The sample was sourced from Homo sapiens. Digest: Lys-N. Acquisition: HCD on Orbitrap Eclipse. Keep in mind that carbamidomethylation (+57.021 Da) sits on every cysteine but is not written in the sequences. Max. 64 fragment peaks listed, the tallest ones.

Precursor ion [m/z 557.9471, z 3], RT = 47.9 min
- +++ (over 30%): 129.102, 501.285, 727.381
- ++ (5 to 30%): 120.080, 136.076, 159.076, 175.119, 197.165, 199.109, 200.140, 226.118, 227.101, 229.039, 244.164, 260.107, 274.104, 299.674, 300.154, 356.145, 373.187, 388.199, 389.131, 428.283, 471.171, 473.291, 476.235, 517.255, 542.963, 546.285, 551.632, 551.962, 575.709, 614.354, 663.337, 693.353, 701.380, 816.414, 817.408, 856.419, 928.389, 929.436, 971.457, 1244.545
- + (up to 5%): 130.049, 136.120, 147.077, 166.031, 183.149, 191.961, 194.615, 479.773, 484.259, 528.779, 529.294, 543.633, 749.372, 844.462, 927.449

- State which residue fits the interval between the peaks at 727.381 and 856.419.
  Peak-to-peak difference 129.038; matches glutamate (E), residue mass 129.043.

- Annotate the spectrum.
  y2 +KP	244.164
y4 +LA	428.283
y6 +GE	614.354
y7 +S	701.380
y8 +D	816.414
b3 +KCV	388.199
b4 +L	501.285
b5++ +P	299.674
b6 +E	727.381
b7 +E	856.419
b8 +D	971.457
b11 +SGE	1244.545
y9-H2O	927.449
b4-NH3	484.259
a4	473.291
int(SGE)	274.104
int(GEL)	300.154
int(PEE)	356.145
int(CVL)	373.187
int(EDSG)	389.131
int(PEED)	471.171

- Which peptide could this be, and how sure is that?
  KCVLPEEDSGELAKP
How sure: 99%

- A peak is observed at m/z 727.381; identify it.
  At m/z 727.381 the ion is b6, which denotes the first 6 residues (KCVLPE), charge 1+.

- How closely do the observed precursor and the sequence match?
  The calculated value is m/z 557.9468, and the resulting error is +0.6 ppm.

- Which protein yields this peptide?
  Serine-threonine kinase receptor-associated protein (STRAP, Q9Y3F4), residues 304 to 318.